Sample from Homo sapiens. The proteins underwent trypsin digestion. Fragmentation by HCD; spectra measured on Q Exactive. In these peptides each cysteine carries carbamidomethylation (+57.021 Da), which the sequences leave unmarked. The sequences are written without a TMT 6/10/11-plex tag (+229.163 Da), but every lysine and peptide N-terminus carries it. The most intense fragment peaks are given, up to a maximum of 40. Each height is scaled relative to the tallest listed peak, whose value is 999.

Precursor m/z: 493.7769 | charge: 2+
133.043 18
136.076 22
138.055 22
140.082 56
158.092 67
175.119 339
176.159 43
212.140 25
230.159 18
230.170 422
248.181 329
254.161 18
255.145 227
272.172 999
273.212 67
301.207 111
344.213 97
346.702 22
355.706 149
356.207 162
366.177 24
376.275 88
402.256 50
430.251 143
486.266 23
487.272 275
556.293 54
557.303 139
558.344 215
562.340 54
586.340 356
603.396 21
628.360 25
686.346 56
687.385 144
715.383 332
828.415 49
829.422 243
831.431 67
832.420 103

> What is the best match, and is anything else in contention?
AEGVEPR
How sure: 0.99

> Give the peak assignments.
mz,ion
175.12,y1 +R
272.17,y2 +P
557.30,y5 +GVE
686.35,y6 +E
301.21,b1 +A
430.25,b2 +E
487.27,b3 +G
586.34,b4 +V
715.38,b5 +E
158.09,y1-NH3
254.16,y2-H2O
255.15,y2-NH3
273.21,a1
402.26,a2
558.34,a4
687.39,a5
230.17,whole tag

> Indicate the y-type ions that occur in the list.
y1, y2, y5 and y6.